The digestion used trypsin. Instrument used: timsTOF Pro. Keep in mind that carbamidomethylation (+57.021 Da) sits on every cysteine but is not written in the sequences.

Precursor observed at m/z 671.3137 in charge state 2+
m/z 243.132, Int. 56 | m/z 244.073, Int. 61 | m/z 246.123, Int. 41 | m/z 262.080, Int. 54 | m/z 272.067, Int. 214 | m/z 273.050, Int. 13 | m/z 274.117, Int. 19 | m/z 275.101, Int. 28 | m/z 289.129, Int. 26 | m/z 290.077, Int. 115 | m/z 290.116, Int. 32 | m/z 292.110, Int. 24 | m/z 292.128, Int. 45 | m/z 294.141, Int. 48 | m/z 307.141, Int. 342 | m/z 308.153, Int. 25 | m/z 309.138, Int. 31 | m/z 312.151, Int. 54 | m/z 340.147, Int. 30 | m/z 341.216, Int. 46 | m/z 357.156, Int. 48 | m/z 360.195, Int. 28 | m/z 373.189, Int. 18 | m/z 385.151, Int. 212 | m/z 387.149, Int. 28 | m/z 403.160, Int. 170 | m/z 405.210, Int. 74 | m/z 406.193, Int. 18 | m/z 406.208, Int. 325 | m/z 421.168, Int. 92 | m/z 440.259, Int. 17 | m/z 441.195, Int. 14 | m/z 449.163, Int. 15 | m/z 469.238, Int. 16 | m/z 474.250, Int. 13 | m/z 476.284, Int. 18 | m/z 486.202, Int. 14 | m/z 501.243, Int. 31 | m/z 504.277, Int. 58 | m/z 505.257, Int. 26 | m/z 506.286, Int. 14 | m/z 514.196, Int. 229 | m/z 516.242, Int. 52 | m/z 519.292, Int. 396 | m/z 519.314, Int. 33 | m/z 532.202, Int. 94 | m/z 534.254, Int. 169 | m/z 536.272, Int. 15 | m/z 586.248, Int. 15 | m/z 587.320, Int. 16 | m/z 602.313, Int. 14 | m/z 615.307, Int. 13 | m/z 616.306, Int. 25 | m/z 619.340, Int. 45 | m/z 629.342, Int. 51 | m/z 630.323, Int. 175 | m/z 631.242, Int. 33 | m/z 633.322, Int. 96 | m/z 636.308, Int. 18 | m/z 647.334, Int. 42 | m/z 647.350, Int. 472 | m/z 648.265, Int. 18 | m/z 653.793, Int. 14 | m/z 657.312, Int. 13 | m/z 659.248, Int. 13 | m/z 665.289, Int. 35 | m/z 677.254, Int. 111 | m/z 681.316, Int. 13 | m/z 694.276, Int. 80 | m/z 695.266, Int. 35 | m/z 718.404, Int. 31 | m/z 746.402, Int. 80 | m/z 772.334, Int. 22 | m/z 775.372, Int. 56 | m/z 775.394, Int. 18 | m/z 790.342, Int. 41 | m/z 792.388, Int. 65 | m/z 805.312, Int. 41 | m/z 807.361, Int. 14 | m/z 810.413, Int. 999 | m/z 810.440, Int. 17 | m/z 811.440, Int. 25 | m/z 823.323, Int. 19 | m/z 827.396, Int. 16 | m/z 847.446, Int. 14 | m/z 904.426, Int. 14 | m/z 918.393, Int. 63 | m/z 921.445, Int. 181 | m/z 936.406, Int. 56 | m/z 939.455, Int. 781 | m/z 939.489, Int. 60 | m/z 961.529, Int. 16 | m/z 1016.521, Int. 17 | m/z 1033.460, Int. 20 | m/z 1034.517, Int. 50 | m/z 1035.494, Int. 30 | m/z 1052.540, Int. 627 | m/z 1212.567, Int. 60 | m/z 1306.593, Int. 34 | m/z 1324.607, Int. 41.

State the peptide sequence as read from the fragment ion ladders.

The precursor ion (m/z 671.3137, charge 2+) has a neutral mass of 1340.613 Da.

The y series goes from the C-terminus, and its starting value is water plus a proton (19.018):
y2 307.141: +288.123 = possibly C(+57.02) + K
y3 406.208: +99.067 = V
y4 519.292: +113.084 = L/I
y5 647.350: +128.058 = Q
y6 810.413: +163.063 = Y
y7 939.455: +129.042 = E
y8 1052.540: +113.085 = L/I
y9 1212.567: +160.027 = C(+57.02)
Interval from the last y ion to the full peptide (MH+): 129.05 = E

We read the b series from the N-terminus, starting from a proton (1.007):
b2 290.077: +289.070 = possibly C(+57.02) + E
b3 403.160: +113.083 = L/I
b4 532.202: +129.042 = E
b5 695.266: +163.064 = Y
b6 823.323: +128.057 = Q
b7 936.406: +113.083 = L/I
What remains between the final b ion and the whole peptide (MH+, less water)? 387.20 = a stretch that the mass alone does not identify

Result: ECLEYQLV(288.123 Da), incomplete where a mass is shown. I and L are not distinguished.

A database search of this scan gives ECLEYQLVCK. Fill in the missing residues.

288.123 Da is C[Carbamidomethyl]K, whose residues add up to 288.126.
Whole peptide: calculated 1340.610 Da, measured 1340.613.

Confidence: very strong
Peak assignments:
- 307.141: y2
- 406.208: y3
- 519.292: y4
- 647.350: y5
- 810.413: y6
- 939.455: y7
- 1052.540: y8
- 1212.567: y9
- 290.077: b2
- 403.160: b3
- 532.202: b4
- 695.266: b5
- 823.323: b6
- 936.406: b7
- 289.129: y2-H2O
- 290.116: y2-NH3
- 630.323: y5-NH3
- 921.445: y7-H2O
- 1034.517: y8-H2O
- 272.067: b2-H2O
- 385.151: b3-H2O
- 514.196: b4-H2O
- 677.254: b5-H2O
- 805.312: b6-H2O
- 918.393: b7-H2O
- 243.132: internal LE
- 274.117: internal CL
- 292.128: internal YQ
- 341.216: internal QLV
- 373.189: internal LVC
- 405.210: internal YQL
- 406.193: internal LEY
- 421.168: internal EYQ
- 501.243: internal QLVC
- 504.277: internal YQLV
- 534.254: internal LEYQ